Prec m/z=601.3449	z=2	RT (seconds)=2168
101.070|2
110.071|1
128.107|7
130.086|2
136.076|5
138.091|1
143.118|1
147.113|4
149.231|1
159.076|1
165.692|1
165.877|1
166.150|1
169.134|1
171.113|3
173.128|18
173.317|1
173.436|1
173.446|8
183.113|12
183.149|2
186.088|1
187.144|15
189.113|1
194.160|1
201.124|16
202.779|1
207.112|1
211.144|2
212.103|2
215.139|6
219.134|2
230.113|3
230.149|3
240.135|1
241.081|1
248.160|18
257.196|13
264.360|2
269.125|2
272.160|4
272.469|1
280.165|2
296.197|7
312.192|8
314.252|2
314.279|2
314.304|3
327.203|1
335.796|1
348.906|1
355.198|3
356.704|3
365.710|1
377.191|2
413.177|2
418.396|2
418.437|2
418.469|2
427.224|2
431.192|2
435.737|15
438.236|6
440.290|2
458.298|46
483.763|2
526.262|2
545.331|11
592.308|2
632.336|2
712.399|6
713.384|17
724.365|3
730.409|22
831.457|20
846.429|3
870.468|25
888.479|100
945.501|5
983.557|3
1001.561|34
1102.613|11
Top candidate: VTLGTQGSPITK (almost certain)
Calculated monoisotopic mass: 1200.6714 Da
Precursor mass error: +3.2 ppm
Share of listed intensity explained: 80%
Bond coverage: 9 of 11
Taxon: Homo sapiens
Marked peaks: 888.479 = y9, 458.298 = y4, 1001.561 = y10, 870.468 = y9-18, 730.409 = y7, 831.457 = y8, 173.128 = a2, 248.160 = y2, 713.384 = y7-17, 201.124 = b2, 187.144 = int TL-28, 435.737 = y9-18^2+, 183.113 = b2-18, 545.331 = y5, 1102.613 = y11, 312.192 = int PIT, 296.197 = b3-18, 215.139 = int TL, 712.399 = y7-18, 272.160 = int TLG, 147.113 = y1, 356.704 = y7-18^2+, 983.557 = y10-18, 355.198 = int GSPI, 230.149 = y2-18, 230.113 = int TQ, 171.113 = int LG, 440.290 = y4-18, 212.103 = int TQ-18, 101.070 = immonium Q, 183.149 = int PI-28, 211.144 = int PI, 130.086 = y1-17, 365.710 = y7^2+, 186.088 = int QG, 159.076 = int GT, 143.118 = int LG-28

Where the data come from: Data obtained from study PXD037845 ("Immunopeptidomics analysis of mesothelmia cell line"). Taxonomy: Homo sapiens. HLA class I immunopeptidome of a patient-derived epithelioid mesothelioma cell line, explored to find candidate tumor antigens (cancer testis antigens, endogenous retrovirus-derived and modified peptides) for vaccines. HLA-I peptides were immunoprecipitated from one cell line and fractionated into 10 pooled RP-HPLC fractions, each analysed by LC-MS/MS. The experiment did not involve protease digestion of the sample. Measurements were performed with Orbitrap Fusion as the instrument.